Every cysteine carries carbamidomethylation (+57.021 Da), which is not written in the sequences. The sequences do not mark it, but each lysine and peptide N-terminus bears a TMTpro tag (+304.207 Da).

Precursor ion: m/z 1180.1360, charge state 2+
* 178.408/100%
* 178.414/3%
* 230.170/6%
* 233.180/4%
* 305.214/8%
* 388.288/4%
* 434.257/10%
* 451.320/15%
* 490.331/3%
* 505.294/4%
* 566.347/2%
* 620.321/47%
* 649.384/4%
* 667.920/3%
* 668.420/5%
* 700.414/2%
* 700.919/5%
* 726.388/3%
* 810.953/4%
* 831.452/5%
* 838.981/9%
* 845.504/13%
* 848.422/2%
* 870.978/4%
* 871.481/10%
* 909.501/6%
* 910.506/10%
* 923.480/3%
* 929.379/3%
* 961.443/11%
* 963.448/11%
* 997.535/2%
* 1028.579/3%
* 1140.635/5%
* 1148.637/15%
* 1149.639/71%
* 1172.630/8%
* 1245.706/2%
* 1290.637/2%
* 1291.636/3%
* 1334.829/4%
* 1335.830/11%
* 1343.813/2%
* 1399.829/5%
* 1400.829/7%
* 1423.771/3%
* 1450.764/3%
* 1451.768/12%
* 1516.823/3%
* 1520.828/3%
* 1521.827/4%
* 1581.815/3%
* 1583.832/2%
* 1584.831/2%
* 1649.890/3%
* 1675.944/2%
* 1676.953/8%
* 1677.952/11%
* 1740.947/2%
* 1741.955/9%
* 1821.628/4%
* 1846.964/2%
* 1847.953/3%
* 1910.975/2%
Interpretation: EADPEDGKPVM[Oxidation]DK, 0.99
Mods: oxidation on M11
Formula: C83[13C]21H170N18[15N]6O34S
Mass error: +0.7 ppm
Intensity explained: 24%
Bond coverage: 7 of 12
Protein match: Calpastatin (CAST, P20810)
Position in protein: 445-457
Neutral mass: 2358.257 Da
Residues the ladder does not order: P4-D6, G7-K8, P9-M11
Fragment annotation: 620.321 is b(3), 451.320 is y(1), 845.504 is y(5)-CH4SO, 961.443 is b(6), 434.257 is b(1), 305.214 is cleaved tag, 909.501 is y(5), 505.294 is b(2), 1334.829 is y(7)-CH4SO, 649.384 is y(3)-CH4SO, 1450.764 is b(8), 1675.944 is y(10)-CH4SO, 566.347 is y(2)

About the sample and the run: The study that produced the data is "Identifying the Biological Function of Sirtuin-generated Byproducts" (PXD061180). Origin (species): Homo sapiens. Digestion: trypsin. These are HCD spectra acquired on Orbitrap Fusion Lumos.